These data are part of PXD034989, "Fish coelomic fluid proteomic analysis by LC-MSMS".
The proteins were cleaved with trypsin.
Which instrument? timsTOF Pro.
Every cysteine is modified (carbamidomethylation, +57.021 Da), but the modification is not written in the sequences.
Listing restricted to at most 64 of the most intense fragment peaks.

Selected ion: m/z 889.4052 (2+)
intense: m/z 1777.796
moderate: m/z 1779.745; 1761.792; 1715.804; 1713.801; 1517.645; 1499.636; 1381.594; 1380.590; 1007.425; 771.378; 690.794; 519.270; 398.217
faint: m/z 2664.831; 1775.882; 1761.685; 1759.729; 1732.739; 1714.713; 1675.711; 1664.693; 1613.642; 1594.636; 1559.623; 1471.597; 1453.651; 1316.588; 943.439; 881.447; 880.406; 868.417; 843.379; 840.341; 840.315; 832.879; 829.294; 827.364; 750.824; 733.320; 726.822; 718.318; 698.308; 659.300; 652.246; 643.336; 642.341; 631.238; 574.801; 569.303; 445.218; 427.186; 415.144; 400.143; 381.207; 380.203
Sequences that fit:
1. LFHPFEPEM[Oxidation]DACIR | fairly confident, 90%
PTMs: oxidation on M9
Chemical formula: C79H116N20O23S2
Bonds covered: 5 of 13
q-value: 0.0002
Observed mass: 1776.796 Da
Stretches of unproven order: L1-F2, P4-F5, P7-D10, A11-R14
Peak identities: 380.203: b3-H2O; 398.217: b3; 519.270: y4; 642.341: b5; 690.794: y11++; 771.378: b6; 880.406: precursor-H2O++; 1007.425: y8; 1316.588: y11-CH4SO; 1380.590: y11; 1381.594: y11 isotope; 1453.651: y12-CH4SO; 1499.636: y12-H2O; 1517.645: y12; 1777.796: precursor